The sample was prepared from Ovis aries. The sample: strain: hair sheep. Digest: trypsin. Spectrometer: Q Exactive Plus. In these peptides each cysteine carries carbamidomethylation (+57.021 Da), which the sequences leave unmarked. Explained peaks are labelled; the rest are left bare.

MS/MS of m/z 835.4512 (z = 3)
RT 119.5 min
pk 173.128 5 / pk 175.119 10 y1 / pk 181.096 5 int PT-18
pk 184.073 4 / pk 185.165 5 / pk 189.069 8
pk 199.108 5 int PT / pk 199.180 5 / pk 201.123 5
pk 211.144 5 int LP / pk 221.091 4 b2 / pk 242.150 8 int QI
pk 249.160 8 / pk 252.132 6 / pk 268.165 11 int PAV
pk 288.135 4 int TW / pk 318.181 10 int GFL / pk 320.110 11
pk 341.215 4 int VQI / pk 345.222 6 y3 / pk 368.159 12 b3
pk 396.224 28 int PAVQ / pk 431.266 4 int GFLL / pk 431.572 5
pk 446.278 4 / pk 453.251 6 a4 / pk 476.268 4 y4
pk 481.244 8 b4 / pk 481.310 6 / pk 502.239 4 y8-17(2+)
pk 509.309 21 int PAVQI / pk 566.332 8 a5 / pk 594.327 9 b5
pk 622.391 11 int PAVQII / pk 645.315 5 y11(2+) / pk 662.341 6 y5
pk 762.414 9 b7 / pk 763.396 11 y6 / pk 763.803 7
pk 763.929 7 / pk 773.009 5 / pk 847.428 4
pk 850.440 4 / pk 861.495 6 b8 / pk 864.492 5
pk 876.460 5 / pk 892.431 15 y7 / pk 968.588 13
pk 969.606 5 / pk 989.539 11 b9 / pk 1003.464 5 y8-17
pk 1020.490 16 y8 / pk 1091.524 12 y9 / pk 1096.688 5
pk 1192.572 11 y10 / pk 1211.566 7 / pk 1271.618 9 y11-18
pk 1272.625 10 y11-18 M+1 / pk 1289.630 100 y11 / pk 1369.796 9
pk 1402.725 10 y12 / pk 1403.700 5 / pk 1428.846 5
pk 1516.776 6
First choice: YGFLLPAVQIIPTAQETWMAVR (almost certain, 99%)
Formula: C118H182N28O30S | Calculated mass: 2503.3297 Da | Error: +0.8 ppm | Intensity explained: 72% | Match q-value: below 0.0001 | From protein: Carboxypeptidase A1 (JEQ12_015716, A0A6P7E1T2) | Taxon: Ovis aries | Stretches of unproven order: Y1-G2, P6-A7, A20-V21